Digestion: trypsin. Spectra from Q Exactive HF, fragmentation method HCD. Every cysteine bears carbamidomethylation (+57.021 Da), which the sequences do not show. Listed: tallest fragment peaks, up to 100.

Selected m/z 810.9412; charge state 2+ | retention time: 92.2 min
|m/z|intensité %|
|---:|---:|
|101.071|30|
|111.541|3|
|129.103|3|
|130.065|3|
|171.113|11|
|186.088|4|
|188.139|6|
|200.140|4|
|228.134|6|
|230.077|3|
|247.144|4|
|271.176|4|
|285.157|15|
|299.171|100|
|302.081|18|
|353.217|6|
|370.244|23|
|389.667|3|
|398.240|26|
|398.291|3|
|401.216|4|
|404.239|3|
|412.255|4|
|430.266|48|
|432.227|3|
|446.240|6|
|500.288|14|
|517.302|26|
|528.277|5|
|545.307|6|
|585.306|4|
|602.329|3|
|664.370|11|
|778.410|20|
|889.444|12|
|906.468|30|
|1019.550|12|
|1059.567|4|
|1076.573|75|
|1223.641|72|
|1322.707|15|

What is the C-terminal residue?
Lysine, K.

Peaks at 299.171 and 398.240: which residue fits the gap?
Spacing 99.069 -> valine (V), residue mass 99.068.

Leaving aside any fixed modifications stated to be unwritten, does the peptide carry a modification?
The answer is no.

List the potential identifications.
LGQVFGIQNFSPSVK (99%)

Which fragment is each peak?
m/z 430.266: y4+
m/z 517.302: y5+ +S
m/z 664.370: y6+ +F
m/z 778.410: y7+ +N
m/z 906.468: y8+ +Q
m/z 1019.550: y9+ +I
m/z 1076.573: y10+ +G
m/z 1223.641: y11+ +F
m/z 1322.707: y12+ +V
m/z 171.113: b2+ +LG
m/z 299.171: b3+ +Q
m/z 398.240: b4+ +V
m/z 545.307: b5+ +F
m/z 602.329: b6+ +G
m/z 129.103: y1-H2O+
m/z 412.255: y4-H2O+
m/z 889.444: y8-NH3+
m/z 528.277: b5-NH3+
m/z 585.306: b6-NH3+
m/z 271.176: a3+
m/z 370.244: a4+
m/z 186.088: int GQ
m/z 200.140: int QV-CO
m/z 228.134: int QV
m/z 247.144: int VF
m/z 285.157: int GQV
m/z 432.227: int GQVF
m/z 446.240: int FGIQ
m/z 101.071: Q immonium